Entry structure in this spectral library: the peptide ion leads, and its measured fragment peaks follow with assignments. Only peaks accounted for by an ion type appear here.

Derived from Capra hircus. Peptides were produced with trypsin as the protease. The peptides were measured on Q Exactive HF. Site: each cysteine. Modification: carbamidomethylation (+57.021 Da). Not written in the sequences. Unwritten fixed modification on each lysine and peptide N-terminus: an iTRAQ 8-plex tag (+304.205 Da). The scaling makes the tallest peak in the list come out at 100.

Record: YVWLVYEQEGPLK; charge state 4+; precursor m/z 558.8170
101.071 <16%> "immonium Q", 102.056 <14%> "immonium E", 136.076 <69%> "immonium Y", 159.092 <100%> "immonium W", 265.118 <9%> "YE-CO internal"
293.114 <17%> "YE internal", 305.209 <20%> "whole tag", 331.232 <12%> "y3^2+", 440.279 <19%> "a1", 451.315 <62%> "y1"
468.272 <80%> "b1", 539.351 <14%> "a2", 564.394 <16%> "y2", 567.342 <66%> "b2", 661.448 <13%> "y3"
718.474 <21%> "y4", 725.423 <16%> "a3", 753.421 <35%> "b3", 866.503 <9%> "b4", 965.587 <8%> "b5"
Probability: 0.99

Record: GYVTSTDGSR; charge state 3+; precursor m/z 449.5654
112.087 <5%> "immonium R-NH3", 136.076 <46%> "immonium Y", 158.093 <13%> "y1-NH3", 160.088 <3%> "y3^2+", 161.092 <13%> "TS-CO internal"
171.076 <8%> "TS-H2O internal", 175.119 <25%> "y1", 189.088 <7%> "TS internal", 201.125 <3%> "VT internal", 245.125 <5%> "y2-NH3"
262.154 <3%> "y2", 301.161 <5%> "y3-H2O", 302.148 <5%> "y3-NH3", 319.173 <58%> "y3", 362.229 <100%> "b1"
416.190 <2%> "y4-H2O", 417.174 <3%> "y4-NH3", 434.199 <13%> "y4", 497.298 <59%> "a2", 517.233 <3%> "y5-H2O"
525.292 <73%> "b2", 535.247 <16%> "y5", 596.368 <4%> "a3", 622.280 <22%> "y6", 624.362 <8%> "b3"
705.323 <3%> "y7-H2O", 723.326 <22%> "y7"
Probability: 0.99

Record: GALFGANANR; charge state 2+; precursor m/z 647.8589
112.087 <19%> "immonium R-NH3", 158.093 <38%> "y1-NH3", 175.119 <100%> "y1", 272.135 <27%> "y2-NH3", 305.209 <38%> "whole tag"
360.200 <19%> "y3", 362.229 <93%> "b1", 405.273 <32%> "a2", 433.266 <65%> "b2", 518.353 <20%> "a3"
546.351 <57%> "b3", 602.295 <36%> "y6", 693.424 <29%> "b4", 749.363 <67%> "y7", 750.438 <35%> "b5"
821.474 <21%> "b6", 933.496 <28%> "y9"
Probability: 0.99

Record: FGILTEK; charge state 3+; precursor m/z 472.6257
102.055 <9%> "immonium E", 424.283 <6%> "a1", 451.313 <45%> "y1", 452.276 <25%> "b1", 481.307 <4%> "a2"
509.298 <100%> "b2", 562.348 <8%> "y2-H2O", 580.358 <14%> "y2", 594.389 <22%> "a3", 622.386 <38%> "b3"
681.405 <11%> "y3", 735.460 <4%> "b4"
Probability: 0.99

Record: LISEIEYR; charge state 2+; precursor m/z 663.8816
102.055 <21%> "immonium E", 112.087 <9%> "immonium R-NH3", 136.076 <29%> "immonium Y", 158.093 <31%> "y1-NH3", 175.119 <69%> "y1"
215.140 <7%> "EI-CO internal", 217.083 <18%> "SE internal", 243.135 <11%> "EI internal", 321.156 <31%> "y2-NH3", 338.183 <100%> "y2"
390.299 <14%> "a1", 418.293 <71%> "b1", 443.250 <9%> "ISEI internal", 459.210 <9%> "SEIE internal", 467.224 <7%> "y3"
531.375 <15%> "b2", 580.309 <33%> "y4", 600.399 <7%> "b3-H2O", 618.410 <9%> "b3", 709.358 <12%> "y5"
719.463 <7%> "a4", 729.443 <9%> "b4-H2O", 747.455 <33%> "b4", 796.384 <47%> "y6", 860.542 <8%> "b5"
909.467 <51%> "y7", 989.570 <8%> "b6"
Probability: 0.99

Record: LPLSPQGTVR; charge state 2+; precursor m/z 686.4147
101.071 <3%> "immonium Q", 157.096 <3%> "SP-CO internal", 158.093 <3%> "y1-NH3", 175.119 <15%> "y1", 183.150 <5%> "PL-CO internal"
185.092 <2%> "SP internal", 211.144 <4%> "PL internal", 226.118 <5%> "PQ internal", 283.141 <4%> "PQG internal", 298.177 <4%> "PLS internal"
305.209 <8%> "whole tag", 384.188 <4%> "PQGT internal", 390.298 <6%> "a1", 418.293 <21%> "b1", 432.255 <3%> "y4"
640.341 <10%> "y6-NH3", 657.366 <13%> "y6", 727.375 <4%> "y7-NH3", 744.402 <6%> "y7", 857.481 <5%> "y8"
936.532 <4%> "y9-H2O", 937.510 <5%> "y9-NH3", 954.536 <100%> "y9"
Probability: 0.99